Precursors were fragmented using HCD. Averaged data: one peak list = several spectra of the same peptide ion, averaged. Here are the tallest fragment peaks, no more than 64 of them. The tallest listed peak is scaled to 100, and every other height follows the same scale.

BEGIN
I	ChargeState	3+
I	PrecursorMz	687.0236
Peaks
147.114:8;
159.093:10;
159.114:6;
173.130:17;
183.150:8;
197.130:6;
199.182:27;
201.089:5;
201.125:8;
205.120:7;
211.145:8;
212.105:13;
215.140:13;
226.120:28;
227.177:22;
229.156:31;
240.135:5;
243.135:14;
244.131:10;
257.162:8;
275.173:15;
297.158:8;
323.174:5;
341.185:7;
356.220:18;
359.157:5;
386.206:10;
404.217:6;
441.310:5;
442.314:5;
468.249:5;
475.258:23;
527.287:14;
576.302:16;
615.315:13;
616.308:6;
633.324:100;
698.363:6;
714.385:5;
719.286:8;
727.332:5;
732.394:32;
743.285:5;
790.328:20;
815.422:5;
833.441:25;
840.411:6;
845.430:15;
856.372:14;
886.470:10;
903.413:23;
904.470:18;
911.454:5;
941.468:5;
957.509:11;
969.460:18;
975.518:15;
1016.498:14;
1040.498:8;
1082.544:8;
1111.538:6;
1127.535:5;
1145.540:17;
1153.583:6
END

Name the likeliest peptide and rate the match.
{"ICLEPQACLLAATVGTAEQK": "98%"}

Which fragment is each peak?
{"y1+": 147.114, "y2+": 275.173, "y3+": 404.217, "y4+": 475.258, "y5+": 576.302, "y6+": 633.324, "y7+": 732.394, "y8+": 833.441, "y10+": 975.518, "y2-H2O+": 257.162, "y3-H2O+": 386.206, "y6-H2O+": 615.315, "y7-H2O+": 714.385, "y9-H2O+": 886.470, "y10-H2O+": 957.509, "int(AAT-H2O)": 226.120, "int(AAT)": 244.131, "int(PQA)": 297.158, "int(GTAE)": 359.157, "int(LEPQ)": 468.249, "y6-H2O+ iso1": 616.308}

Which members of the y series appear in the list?
y1, y2, y3, y4, y5, y6, y7, y8 and y10.

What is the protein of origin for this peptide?
Uncharacterized HTH-type transcriptional regulator YieP (yieP, P31475), residues 112 to 131.